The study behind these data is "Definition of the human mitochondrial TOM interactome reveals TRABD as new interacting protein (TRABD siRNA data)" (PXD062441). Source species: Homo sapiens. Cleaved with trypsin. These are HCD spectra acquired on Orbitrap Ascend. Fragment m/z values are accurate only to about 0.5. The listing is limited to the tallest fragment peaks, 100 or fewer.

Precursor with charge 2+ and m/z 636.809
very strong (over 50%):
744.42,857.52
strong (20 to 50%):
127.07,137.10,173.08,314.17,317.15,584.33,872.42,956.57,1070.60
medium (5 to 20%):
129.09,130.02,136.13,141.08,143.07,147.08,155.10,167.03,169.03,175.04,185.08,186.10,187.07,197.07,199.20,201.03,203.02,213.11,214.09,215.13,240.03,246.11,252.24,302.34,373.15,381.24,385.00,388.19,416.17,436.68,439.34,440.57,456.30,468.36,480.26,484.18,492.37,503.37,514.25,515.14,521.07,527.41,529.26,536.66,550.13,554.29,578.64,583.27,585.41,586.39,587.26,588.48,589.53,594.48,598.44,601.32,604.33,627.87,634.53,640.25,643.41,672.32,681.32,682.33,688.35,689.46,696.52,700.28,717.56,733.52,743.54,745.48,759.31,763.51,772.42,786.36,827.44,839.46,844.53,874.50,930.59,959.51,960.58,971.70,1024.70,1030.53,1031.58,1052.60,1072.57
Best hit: AMNVLTEAEER[+10.0083]
Probability correct: 0.99
Alternatives: none found
Mods: a heavy SILAC label on R11 | Molecular formula: C45[13C]6H87N11[15N]4O20S | Calculated monoisotopic mass: 1271.6055 Da | Intensity explained: 28% | Bond coverage: 7 of 10 | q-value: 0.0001 | Taxon: Homo sapiens | Precursor neutral mass: 1271.603 Da | Stretches of unproven order: A1-M2, A8-E9, E10-R11
Explained peaks:
y7	857.52
y6	744.42
y9	1070.60
y8	956.57
y2	314.17
b3	317.15
precursor-18^2	627.87
y4	514.25
b2-18 or y1	185.08
y5	643.41
b4	416.17
b9	959.51
y9-18	1052.60
y7-18	839.46
y6 13C	745.48
b5	529.26